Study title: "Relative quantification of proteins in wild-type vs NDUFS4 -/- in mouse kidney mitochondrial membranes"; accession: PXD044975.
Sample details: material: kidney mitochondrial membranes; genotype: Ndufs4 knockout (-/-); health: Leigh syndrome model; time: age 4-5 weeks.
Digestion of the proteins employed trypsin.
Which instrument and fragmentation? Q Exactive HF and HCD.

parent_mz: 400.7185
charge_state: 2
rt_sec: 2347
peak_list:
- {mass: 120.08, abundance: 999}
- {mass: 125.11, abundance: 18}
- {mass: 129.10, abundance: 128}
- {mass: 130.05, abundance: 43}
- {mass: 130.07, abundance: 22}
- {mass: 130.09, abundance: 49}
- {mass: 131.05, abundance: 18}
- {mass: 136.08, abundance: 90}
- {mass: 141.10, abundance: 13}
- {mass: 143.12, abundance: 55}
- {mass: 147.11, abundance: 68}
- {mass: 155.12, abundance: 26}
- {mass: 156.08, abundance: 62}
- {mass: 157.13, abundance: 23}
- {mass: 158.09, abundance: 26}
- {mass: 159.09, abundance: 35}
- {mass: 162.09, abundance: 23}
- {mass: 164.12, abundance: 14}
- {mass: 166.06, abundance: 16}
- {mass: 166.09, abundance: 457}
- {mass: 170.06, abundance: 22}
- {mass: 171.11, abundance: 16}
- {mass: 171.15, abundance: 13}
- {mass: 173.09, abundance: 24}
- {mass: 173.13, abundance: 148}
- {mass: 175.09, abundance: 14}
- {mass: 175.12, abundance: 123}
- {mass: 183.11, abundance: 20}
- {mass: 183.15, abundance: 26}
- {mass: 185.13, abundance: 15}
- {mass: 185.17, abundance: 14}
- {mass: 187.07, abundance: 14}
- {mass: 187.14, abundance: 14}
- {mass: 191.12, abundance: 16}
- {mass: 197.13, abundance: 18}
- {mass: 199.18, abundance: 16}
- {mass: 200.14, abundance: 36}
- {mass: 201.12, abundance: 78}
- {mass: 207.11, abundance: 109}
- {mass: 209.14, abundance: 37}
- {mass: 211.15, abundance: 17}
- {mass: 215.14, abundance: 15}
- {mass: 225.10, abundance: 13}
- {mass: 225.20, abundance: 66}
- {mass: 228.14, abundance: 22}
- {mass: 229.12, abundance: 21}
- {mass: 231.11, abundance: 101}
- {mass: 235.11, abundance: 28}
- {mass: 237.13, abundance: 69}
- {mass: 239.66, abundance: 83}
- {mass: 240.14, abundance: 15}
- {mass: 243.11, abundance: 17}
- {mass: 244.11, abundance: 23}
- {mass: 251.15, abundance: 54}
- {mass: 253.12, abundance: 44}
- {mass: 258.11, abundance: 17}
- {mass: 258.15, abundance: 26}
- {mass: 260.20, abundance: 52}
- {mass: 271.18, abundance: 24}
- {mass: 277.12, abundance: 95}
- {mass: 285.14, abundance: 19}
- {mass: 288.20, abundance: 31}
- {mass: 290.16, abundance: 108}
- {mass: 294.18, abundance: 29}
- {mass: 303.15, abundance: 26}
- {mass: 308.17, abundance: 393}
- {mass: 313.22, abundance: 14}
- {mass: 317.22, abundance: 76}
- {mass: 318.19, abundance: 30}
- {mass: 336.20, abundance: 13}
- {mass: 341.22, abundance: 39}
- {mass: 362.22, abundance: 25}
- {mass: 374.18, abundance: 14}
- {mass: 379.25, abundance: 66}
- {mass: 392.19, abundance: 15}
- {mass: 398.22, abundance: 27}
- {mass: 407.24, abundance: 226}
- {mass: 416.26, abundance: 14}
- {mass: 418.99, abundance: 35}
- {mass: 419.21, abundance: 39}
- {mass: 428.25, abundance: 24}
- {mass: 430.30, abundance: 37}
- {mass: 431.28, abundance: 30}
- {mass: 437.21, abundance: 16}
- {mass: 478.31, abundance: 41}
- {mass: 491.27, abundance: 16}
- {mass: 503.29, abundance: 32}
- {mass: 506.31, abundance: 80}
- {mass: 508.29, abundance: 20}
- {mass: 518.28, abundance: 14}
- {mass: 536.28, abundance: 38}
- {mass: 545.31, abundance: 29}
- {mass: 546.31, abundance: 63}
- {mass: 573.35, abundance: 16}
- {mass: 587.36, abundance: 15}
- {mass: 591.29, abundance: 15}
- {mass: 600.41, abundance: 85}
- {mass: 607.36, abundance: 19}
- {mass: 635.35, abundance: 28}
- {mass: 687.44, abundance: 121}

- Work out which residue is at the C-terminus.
  Residue: phenylalanine (F).

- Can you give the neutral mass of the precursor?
  799.422 Da, obtained as 2 × (m/z − 1.00728).

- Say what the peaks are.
  imm F (120.08), a(2)+ (143.12), y(1)+ (166.09), b(2)+ (171.11), int VE-CO (201.12), int HV-CO (209.14), int VE (229.12), int HV (237.13), int LH (251.15), y(2)-H2O+ (277.12), b(3)-H2O+ (290.16), b(3)+ (308.17), int HVV (336.20), a(4)+ (379.25), b(4)+ (407.24), a(5)+ (478.31), b(5)+ (506.31), a(6)+ (607.36), b(6)+ (635.35)

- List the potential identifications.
  GLHVVEF
Confidence in the match: good, 85%

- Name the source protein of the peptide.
  Small ribosomal subunit protein uS5m (Mrps5, Q99N87), residues 369 to 375.

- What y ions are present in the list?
  y1.